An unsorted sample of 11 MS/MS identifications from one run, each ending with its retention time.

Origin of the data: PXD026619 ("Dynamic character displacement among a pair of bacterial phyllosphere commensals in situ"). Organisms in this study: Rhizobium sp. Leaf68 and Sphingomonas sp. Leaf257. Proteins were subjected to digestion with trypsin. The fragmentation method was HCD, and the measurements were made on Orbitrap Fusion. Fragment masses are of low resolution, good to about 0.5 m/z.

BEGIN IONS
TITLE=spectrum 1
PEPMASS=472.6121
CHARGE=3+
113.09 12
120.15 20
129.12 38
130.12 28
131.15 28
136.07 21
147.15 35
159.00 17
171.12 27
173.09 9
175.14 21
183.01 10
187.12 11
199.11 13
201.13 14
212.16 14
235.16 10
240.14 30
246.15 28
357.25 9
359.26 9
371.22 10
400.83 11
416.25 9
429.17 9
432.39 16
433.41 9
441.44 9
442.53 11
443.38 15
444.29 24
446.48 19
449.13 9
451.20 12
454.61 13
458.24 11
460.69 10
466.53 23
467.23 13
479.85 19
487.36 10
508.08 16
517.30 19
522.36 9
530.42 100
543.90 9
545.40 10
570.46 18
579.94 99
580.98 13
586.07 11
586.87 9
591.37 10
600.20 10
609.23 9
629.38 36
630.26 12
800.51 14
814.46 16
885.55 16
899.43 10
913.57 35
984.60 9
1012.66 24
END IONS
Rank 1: GTVVTGRVETGIVK [99%]
Fragment matches:
129.12,y1-H2O
131.15,a2
147.15,y1
159.00,b2
240.14,b3-H2O
246.15,y2
357.25,b4
359.26,y3
416.25,y4
451.20,y8 2+
458.24,b5
479.85,y9 2+
517.30,y5
530.42,y10 2+
579.94,y11 2+
586.07,b12 2+
629.38,y12 2+
899.43,b9
tR = 39.5 min

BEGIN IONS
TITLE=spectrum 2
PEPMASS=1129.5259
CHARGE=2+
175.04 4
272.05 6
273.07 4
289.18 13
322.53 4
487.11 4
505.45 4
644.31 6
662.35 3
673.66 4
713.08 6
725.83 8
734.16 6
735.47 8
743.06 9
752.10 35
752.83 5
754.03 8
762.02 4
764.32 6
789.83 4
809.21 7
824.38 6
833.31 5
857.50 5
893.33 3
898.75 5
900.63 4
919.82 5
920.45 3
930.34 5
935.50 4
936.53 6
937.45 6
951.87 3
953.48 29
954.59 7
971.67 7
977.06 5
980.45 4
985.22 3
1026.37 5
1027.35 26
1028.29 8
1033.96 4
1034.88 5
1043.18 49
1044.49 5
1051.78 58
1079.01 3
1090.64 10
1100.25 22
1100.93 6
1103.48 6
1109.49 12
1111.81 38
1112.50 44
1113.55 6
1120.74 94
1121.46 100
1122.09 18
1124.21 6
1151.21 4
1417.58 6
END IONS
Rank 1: SGQIAALDRDYDEYRSENR [99%]
Fragment matches:
175.04,y1
272.05,y2-NH3
289.18,y2
644.31,y5-NH3
743.06,y11-H2O 2+
752.10,y11 2+
824.38,y6
935.50,y7-H2O
936.53,y7-NH3
953.48,y7
954.59,y7 13C
1027.35,b10
1028.29,b10 13C
1120.74,precursor-H2O 2+
1121.46,precursor-NH3 2+
1417.58,b13-NH3
tR = 44.6 min

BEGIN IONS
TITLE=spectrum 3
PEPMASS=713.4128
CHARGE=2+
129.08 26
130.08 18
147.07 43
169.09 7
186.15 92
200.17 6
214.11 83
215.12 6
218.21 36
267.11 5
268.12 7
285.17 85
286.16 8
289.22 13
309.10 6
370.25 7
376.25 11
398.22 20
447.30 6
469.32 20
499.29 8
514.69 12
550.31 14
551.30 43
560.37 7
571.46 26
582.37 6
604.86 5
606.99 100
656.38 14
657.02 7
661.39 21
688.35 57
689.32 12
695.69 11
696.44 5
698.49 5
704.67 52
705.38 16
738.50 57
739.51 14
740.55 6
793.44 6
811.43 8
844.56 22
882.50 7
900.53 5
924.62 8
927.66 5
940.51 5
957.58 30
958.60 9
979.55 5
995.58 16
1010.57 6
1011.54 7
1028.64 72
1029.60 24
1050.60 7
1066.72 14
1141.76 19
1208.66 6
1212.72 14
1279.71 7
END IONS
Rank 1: NVAIALRPGSASAAK [99%]
Fragment matches:
129.08,y1-H2O
147.07,y1
186.15,a2
200.17,y2-H2O
214.11,b2
218.21,y2
267.11,b3-H2O
268.12,b3-NH3
285.17,b3
289.22,y3
370.25,a4
376.25,y4
398.22,b4
447.30,y5
469.32,b5
514.69,y11 2+
571.46,y12 2+
582.37,b6
604.86,b13 2+
606.99,y13 2+
656.38,y14 2+
688.35,y8
689.32,y8 13C
704.67,precursor-H2O 2+
738.50,b7
739.51,b7 13C
844.56,y9
940.51,y10-NH3
957.58,y10
958.60,y10 13C
979.55,b10
1010.57,y11-H2O
1011.54,y11-NH3
1028.64,y11
1029.60,y11 13C
1050.60,b11
1141.76,y12
1208.66,b13
1212.72,y13
1279.71,b14
tR = 37.2 min

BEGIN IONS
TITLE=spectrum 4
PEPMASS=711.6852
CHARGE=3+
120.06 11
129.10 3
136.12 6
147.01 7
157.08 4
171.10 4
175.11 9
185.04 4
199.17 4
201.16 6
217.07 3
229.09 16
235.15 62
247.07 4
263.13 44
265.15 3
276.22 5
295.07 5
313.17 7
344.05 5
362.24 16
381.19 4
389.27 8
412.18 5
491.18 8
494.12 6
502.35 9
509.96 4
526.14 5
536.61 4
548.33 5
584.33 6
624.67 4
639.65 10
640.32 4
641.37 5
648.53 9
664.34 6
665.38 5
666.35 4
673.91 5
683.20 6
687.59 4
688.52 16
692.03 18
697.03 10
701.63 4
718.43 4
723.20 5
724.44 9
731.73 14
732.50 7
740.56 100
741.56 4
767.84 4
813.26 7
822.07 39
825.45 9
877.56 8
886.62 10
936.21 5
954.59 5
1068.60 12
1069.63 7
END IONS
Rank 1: DFVEYPSQVNEHWLLTR [99%]
Fragment matches:
120.06,imm(F)
136.12,imm(Y)
157.08,y1-H2O
175.11,y1
235.15,a2
263.13,b2
276.22,y2
362.24,b3
389.27,y3
491.18,b4
502.35,y4
584.33,y9 2+
648.53,y10 2+
688.52,y5
692.03,y11 2+
740.56,y12 2+
822.07,y13 2+
825.45,y6
877.56,y14-H2O 2+
886.62,y14 2+
936.21,y15 2+
954.59,y7
1068.60,y8
1069.63,y8 13C
tR = 85.3 min

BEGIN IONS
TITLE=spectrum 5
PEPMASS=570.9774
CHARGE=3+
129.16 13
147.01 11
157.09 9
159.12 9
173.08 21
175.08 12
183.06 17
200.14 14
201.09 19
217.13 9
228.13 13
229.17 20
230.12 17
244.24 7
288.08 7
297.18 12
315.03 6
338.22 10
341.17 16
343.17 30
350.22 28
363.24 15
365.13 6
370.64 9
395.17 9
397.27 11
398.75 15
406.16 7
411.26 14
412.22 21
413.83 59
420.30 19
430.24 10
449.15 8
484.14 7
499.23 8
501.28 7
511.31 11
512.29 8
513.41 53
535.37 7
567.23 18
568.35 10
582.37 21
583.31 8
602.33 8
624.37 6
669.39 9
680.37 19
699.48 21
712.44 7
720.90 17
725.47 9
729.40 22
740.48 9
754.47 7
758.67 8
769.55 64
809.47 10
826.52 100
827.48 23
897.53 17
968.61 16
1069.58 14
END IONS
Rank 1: INDLSVTAAPFANHLK [99%]
Fragment matches:
129.16,y1-H2O
147.01,y1
200.14,a2
228.13,b2
343.17,b3
365.13,y6 2+
397.27,y3
398.75,b8-H2O 2+
413.83,y7 2+
449.15,y8 2+
511.31,y4
535.37,y10 2+
582.37,y5
583.31,y5 13C
624.37,b6-H2O
712.44,y6-NH3
725.47,b7-H2O
729.40,y6
809.47,y7-NH3
826.52,y7
827.48,y7 13C
897.53,y8
968.61,y9
1069.58,y10
tR = 68.6 min

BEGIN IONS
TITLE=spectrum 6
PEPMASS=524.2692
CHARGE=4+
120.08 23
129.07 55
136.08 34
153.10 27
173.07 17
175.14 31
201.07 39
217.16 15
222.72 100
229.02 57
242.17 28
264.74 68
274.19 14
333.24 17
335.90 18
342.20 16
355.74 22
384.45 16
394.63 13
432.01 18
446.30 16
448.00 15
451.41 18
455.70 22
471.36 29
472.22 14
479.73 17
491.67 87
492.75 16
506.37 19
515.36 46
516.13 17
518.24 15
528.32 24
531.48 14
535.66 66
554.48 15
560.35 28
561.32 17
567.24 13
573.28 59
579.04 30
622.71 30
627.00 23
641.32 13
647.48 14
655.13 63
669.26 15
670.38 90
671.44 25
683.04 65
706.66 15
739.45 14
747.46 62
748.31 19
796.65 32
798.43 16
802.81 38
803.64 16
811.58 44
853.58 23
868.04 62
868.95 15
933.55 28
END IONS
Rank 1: MPMLQEGYDKLTQDLRR [99%]
Fragment matches:
136.08,imm(Y)
175.14,y1
201.07,a2
222.72,y3 2+
229.02,b2
342.20,b3-H2O
451.41,y7 2+
515.36,y8 2+
579.04,y14 3+
622.71,y15 3+
683.04,y11 2+
747.46,y12 2+
811.58,y13 2+
868.04,y14 2+
933.55,y15 2+
tR = 77.6 min

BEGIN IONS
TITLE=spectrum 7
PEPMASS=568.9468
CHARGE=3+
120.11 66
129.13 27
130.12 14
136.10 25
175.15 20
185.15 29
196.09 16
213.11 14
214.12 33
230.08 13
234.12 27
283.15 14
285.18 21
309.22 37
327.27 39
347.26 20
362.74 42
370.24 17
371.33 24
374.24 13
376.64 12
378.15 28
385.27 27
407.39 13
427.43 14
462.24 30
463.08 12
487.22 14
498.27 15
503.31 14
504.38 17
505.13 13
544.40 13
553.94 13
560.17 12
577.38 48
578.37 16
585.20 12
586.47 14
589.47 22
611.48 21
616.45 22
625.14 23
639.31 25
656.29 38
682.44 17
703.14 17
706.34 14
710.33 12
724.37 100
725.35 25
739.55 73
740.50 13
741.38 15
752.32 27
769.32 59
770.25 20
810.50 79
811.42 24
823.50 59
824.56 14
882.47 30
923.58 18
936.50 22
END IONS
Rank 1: DNAM(+15.99)HALIVFDDLSK [99%]
Fragment matches:
120.11,imm(F)
129.13,y1-H2O
213.11,b2-NH3
230.08,b2
234.12,y2
283.15,b3-H2O
347.26,y3
362.74,y6 2+
385.27,b7 2+
462.24,y4
463.08,y4 13C
577.38,y5
578.37,y5 13C
585.20,b5
656.29,b6
703.14,y12 2+
706.34,y6-H2O
724.37,y6
725.35,y6 13C
769.32,b7
770.25,b7 13C
823.50,y7
824.56,y7 13C
882.47,b8
936.50,y8
tR = 78.9 min

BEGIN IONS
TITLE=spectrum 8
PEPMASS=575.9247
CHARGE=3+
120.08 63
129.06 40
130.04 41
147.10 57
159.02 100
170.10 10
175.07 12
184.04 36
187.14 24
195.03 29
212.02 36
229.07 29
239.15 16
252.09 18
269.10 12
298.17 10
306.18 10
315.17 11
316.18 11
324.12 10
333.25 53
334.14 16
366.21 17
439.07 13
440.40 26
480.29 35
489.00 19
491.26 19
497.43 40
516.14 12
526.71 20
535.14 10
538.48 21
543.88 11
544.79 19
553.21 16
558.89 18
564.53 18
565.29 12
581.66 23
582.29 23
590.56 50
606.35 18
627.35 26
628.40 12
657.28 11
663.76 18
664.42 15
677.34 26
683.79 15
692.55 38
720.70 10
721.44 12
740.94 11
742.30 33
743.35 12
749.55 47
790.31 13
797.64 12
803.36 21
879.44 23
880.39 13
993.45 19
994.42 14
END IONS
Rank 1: NNGGGFWNHDFFWK [99%]
Fragment matches:
120.08,imm(F)
129.06,y1-H2O
147.10,y1
159.02,imm(W)
229.07,b2
269.10,b3-NH3
315.17,y2-H2O or a4
316.18,y2-NH3
333.25,y2
440.40,y6 2+
480.29,y3
497.43,y7 2+
590.56,y8 2+
627.35,y4
628.40,y4 13C
663.76,y9 2+
692.55,y10 2+
742.30,y5
743.35,y5 13C
749.55,y12 2+
790.31,b13 2+
879.44,y6
880.39,y6 13C
993.45,y7
994.42,y7 13C
tR = 88.7 min

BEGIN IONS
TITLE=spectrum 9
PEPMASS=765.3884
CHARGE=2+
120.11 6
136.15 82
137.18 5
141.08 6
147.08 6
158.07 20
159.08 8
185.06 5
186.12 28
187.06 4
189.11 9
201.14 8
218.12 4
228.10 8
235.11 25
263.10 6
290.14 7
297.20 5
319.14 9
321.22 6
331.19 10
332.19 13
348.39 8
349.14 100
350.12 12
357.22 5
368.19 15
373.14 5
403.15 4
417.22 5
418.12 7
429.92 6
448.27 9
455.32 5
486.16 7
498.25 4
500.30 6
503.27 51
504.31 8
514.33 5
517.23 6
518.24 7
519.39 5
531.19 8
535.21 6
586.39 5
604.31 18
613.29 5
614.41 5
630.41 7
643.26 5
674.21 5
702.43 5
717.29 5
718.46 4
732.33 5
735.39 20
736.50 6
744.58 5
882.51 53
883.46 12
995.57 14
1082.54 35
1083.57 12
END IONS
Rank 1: NAYVSIFMTPSTAK [99%]
Fragment matches:
120.11,imm(F)
136.15,imm(Y)
147.08,y1
158.07,a2
186.12,b2
201.14,y2-NH3
218.12,y2
319.14,y3
321.22,a3
331.19,b3-H2O
332.19,b3-NH3
349.14,b3
350.12,b3 13C
368.19,y7 2+
448.27,b4
498.25,y9 2+
503.27,y5
504.31,y5 13C
517.23,b5-H2O
518.24,b5-NH3
535.21,b5
586.39,y6-H2O
604.31,y6
630.41,b6-H2O
717.29,y7-H2O
735.39,y7
736.50,y7 13C
882.51,y8
883.46,y8 13C
995.57,y9
1082.54,y10
1083.57,y10 13C
tR = 77.9 min

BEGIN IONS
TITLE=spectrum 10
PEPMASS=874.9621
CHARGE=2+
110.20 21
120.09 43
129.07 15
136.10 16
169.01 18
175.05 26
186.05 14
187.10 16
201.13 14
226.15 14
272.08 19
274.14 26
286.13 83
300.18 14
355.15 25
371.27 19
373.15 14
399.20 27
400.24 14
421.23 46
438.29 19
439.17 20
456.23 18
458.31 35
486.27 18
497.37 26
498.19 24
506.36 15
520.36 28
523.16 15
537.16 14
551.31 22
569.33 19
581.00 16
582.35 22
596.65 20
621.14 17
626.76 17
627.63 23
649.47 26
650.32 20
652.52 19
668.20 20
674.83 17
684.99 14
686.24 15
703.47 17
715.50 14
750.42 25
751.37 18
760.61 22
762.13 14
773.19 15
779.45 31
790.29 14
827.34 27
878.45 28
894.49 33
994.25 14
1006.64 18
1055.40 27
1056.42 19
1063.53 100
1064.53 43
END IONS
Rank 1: ADVLSTVGQQTEVFVR [99%]
Fragment matches:
120.09,imm(F)
169.01,b2-H2O
175.05,y1
187.10,b2
274.14,y2
286.13,b3
371.27,a4
399.20,b4
421.23,y3
458.31,a5
486.27,b5
520.36,y4
569.33,b6-H2O
649.47,y5
686.24,b7
750.42,y6
878.45,y7
1006.64,y8
1063.53,y9
1064.53,y9 13C
tR = 82.9 min

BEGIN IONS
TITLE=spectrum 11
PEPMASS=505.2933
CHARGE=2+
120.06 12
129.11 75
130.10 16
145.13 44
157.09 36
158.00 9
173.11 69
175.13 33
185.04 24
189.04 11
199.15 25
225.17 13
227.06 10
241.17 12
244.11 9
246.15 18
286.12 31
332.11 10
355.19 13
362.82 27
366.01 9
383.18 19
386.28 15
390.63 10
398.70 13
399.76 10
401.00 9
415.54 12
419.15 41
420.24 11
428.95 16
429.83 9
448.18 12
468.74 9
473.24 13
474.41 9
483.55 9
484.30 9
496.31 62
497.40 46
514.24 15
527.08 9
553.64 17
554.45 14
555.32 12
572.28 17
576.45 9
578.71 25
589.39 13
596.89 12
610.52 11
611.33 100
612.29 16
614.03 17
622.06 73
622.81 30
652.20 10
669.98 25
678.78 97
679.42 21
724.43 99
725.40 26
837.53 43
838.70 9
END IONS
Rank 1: TAIIDIHAR [99%]
Fragment matches:
145.13,a2
157.09,y1-H2O
173.11,b2
175.13,y1
246.15,y2
286.12,b3
362.82,y6 2+
383.18,y3
419.15,y7 2+
514.24,b5
611.33,y5
612.29,y5 13C
724.43,y6
725.40,y6 13C
837.53,y7
838.70,y7 13C
tR = 39.8 min